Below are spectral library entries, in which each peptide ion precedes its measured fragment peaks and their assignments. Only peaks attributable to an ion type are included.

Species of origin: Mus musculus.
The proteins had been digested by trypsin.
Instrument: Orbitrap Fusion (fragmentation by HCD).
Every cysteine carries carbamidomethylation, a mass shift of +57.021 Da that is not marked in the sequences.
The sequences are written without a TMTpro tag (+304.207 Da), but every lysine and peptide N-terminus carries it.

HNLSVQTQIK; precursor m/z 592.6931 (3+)
m_z 101.071; intensity 16; label imm(Q)
m_z 110.071; intensity 12; label imm(H)
m_z 212.104; intensity 12; label int(QT-18)
m_z 230.114; intensity 10; label int(QT)
m_z 278.663; intensity 80; label b2^2+
m_z 305.215; intensity 13; label intact tag
m_z 335.205; intensity 35; label b3^2+
m_z 369.716; intensity 100; label b4-18^2+
m_z 378.721; intensity 46; label b4^2+
m_z 419.250; intensity 12; label b5-18^2+
m_z 428.257; intensity 8; label b5^2+
m_z 442.275; intensity 24; label b1
m_z 451.322; intensity 79; label y1
m_z 492.285; intensity 13; label b6^2+
m_z 533.804; intensity 10; label b7-18^2+
m_z 556.318; intensity 17; label b2
m_z 564.406; intensity 37; label y2
m_z 669.404; intensity 18; label b3
m_z 675.437; intensity 10; label y3-17
m_z 692.463; intensity 12; label y3
m_z 738.424; intensity 13; label b4-18
m_z 756.436; intensity 20; label b4
m_z 793.512; intensity 18; label y4
m_z 837.490; intensity 14; label b5-18
m_z 855.502; intensity 12; label b5
m_z 921.569; intensity 9; label y5
Estimated probability: 0.99

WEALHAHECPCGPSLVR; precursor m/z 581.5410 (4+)
m_z 110.071; intensity 100; label imm(H)
m_z 175.119; intensity 55; label y1
m_z 305.216; intensity 58; label intact tag
m_z 471.266; intensity 29; label b5^2+
m_z 474.306; intensity 27; label y4
m_z 571.358; intensity 82; label y5
m_z 575.311; intensity 41; label b7^2+
m_z 620.339; intensity 30; label b2
m_z 628.379; intensity 95; label y6
m_z 639.833; intensity 80; label b8^2+
m_z 691.375; intensity 41; label b3
m_z 719.850; intensity 28; label b9^2+
m_z 788.412; intensity 46; label y7
m_z 804.461; intensity 39; label b4
m_z 885.463; intensity 45; label y8
m_z 1012.553; intensity 25; label b6
Estimated probability: 0.99

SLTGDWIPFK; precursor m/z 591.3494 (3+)
m_z 120.081; intensity 12; label imm(F)
m_z 159.092; intensity 51; label imm(W)
m_z 217.134; intensity 12; label int(PF-28)
m_z 245.129; intensity 4; label int(PF)
m_z 305.217; intensity 7; label intact tag
m_z 348.225; intensity 25; label y3^2+
m_z 392.247; intensity 9; label b1
m_z 451.321; intensity 50; label y1
m_z 505.332; intensity 13; label b2
m_z 598.390; intensity 38; label y2
m_z 606.381; intensity 6; label b3
m_z 663.400; intensity 5; label b4
m_z 695.443; intensity 62; label y3
m_z 778.428; intensity 100; label b5
m_z 936.511; intensity 11; label a6
m_z 964.506; intensity 31; label b6
m_z 1077.591; intensity 6; label b7
Estimated probability: 0.90

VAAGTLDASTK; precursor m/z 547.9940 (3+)
m_z 159.077; intensity 10; label int(GT)
m_z 229.119; intensity 15; label int(LD)
m_z 305.215; intensity 21; label intact tag
m_z 376.289; intensity 9; label a1
m_z 404.284; intensity 35; label b1
m_z 451.321; intensity 87; label y1
m_z 475.321; intensity 53; label b2
m_z 546.359; intensity 53; label b3
m_z 552.369; intensity 48; label y2
m_z 603.381; intensity 100; label b4
m_z 639.401; intensity 53; label y3
m_z 676.433; intensity 14; label a5
m_z 686.417; intensity 55; label b5-18
m_z 704.428; intensity 75; label b5
m_z 710.439; intensity 17; label y4
m_z 825.466; intensity 18; label y5
m_z 932.540; intensity 22; label b7
Estimated probability: 0.99